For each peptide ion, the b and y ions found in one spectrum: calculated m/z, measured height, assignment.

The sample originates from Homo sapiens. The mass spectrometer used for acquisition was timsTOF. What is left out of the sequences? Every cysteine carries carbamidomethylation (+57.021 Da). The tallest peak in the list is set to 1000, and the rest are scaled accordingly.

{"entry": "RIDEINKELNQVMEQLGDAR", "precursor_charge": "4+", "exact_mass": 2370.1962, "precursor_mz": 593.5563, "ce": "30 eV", "m_z": [246.156, 361.183, 385.219, 418.204, 499.767, 514.262, 531.289, 556.309, 627.346, 659.347, 677.360, 726.894, 741.389, 788.390, 869.484, 919.430, 920.965, 998.527, 1018.499, 1225.654], "rel": [812, 705, 320, 475, 779, 869, 369, 680, 697, 672, 738, 1000, 762, 639, 394, 565, 558, 418, 680, 205], "annotation": ["y2", "y3", "b3", "y4", "b8(2+)", "b4", "y5", "b9(2+)", "b5", "y6", "b11(2+)", "b12(2+)", "b6", "y7", "b7", "y8", "b15(2+)", "b8", "y9", "b10"]}

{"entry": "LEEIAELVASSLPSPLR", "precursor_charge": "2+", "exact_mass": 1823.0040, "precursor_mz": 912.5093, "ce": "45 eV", "m_z": [243.134, 372.177, 385.256, 485.261, 556.298, 569.341, 682.425, 685.340, 769.457, 798.424, 856.489, 897.493, 927.526, 968.530, 1026.594, 1055.562, 1139.678, 1268.721, 1339.758, 1649.900], "rel": [781, 705, 355, 202, 940, 628, 279, 465, 470, 120, 546, 126, 1000, 295, 885, 60, 60, 268, 126, 344], "annotation": ["b2", "b3", "y3", "b4", "b5", "y5", "y6", "b6", "y7", "b7", "y8", "b8", "y9", "b9", "y10", "b10", "y11", "y12", "y13", "b16"]}

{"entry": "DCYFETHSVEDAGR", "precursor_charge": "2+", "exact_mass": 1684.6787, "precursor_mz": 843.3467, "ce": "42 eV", "m_z": [276.065, 303.178, 418.204, 439.128, 547.247, 586.197, 646.315, 733.348, 816.287, 870.406, 953.346, 971.454, 1040.378, 1100.497, 1247.565, 1383.516, 1410.628], "rel": [399, 602, 490, 399, 650, 392, 434, 1000, 133, 441, 476, 399, 399, 63, 357, 378, 343], "annotation": ["b2", "y3", "y4", "b3", "y5", "b4", "y6", "y7", "b6", "y8", "b7", "y9", "b8", "y10", "y11", "b11", "y12"]}